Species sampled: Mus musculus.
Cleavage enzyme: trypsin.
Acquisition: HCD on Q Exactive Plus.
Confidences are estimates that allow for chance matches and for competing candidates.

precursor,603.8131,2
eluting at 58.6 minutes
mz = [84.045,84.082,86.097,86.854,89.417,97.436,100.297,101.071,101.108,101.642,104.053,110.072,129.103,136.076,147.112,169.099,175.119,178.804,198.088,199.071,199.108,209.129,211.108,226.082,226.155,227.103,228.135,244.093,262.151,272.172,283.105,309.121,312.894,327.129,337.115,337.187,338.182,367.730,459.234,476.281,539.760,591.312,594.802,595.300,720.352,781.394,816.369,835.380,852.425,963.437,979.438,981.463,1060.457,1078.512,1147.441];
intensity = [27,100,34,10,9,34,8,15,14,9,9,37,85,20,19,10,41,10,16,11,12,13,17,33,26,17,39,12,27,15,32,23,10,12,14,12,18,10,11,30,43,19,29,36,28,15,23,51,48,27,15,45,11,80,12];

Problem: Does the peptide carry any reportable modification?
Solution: Modifications to report: none.

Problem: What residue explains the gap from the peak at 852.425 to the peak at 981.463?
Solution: The separation is 129.038, consistent with glutamate (E) at residue mass 129.043.

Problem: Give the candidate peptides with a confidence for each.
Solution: KPEASSFSTPR, probability 99%

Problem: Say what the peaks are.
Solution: {"y1": 175.119, "y2": 272.172, "y7": 781.394, "y8": 852.425, "y9": 981.463, "y10": 1078.512, "y10^2": 539.760, "b2": 226.155, "b2-17": 209.129, "b3-18": 337.187, "a1": 101.108, "parent-18^2": 594.802, "parent-17^2": 595.300, "immonium E-18": 84.045, "immonium K-17": 84.082}